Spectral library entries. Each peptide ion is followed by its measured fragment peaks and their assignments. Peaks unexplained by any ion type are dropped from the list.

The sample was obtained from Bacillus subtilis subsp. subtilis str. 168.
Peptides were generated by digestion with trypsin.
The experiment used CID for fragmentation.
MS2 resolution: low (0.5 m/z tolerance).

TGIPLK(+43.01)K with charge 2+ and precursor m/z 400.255
254.19 4 b3-H2O
272.14 29 b3
321.23 3 y5++
391.15 10 p-H2O++
528.38 100 y4
529.27 1 y4 13C
641.57 4 y5
653.44 2 b6
How sure: 0.90

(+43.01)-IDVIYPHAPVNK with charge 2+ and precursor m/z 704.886
261.16 7 y2
272.13 14 b2
343.13 13 a3 or y3-NH3
371.15 60 b3
372.17 7 b3 13C
457.26 30 y4
458.28 5 y4 13C
463.27 6 y8++
484.19 53 b4
485.29 10 b4 13C
520.04 10 y9++
528.37 17 y5
529.40 5 y5 13C
569.49 19 y10++
626.97 36 y11++
648.37 11 y6-NH3
665.48 15 y6
696.26 49 p-H2O++
744.49 9 b6
762.48 100 y7
763.44 36 y7 13C
881.63 7 b7
925.49 100 y8
926.54 35 y8 13C
952.54 33 b8
953.47 10 b8 13C
1038.68 32 y9
1039.54 13 y9 13C
1148.63 6 b10
1149.83 5 b10 13C
1262.54 6 b11
1263.73 5 b11 13C
How sure: 0.85

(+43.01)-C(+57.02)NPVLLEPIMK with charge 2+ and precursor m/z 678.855
301.19 6 b2-NH3
318.10 9 b2
486.19 4 a4
488.27 67 y4
497.31 6 b4-NH3
514.13 29 b4
520.41 28 y9++
577.40 25 y10++
599.31 11 y5-H2O or a5
610.34 5 b5-NH3
617.35 100 y5
627.21 65 b5
730.45 50 y6
740.38 98 b6
741.55 18 b6 13C
843.36 30 y7
852.42 4 b7-NH3
869.54 36 b7
1039.77 44 y9
1153.67 32 y10
1210.58 5 b10
How sure: 0.90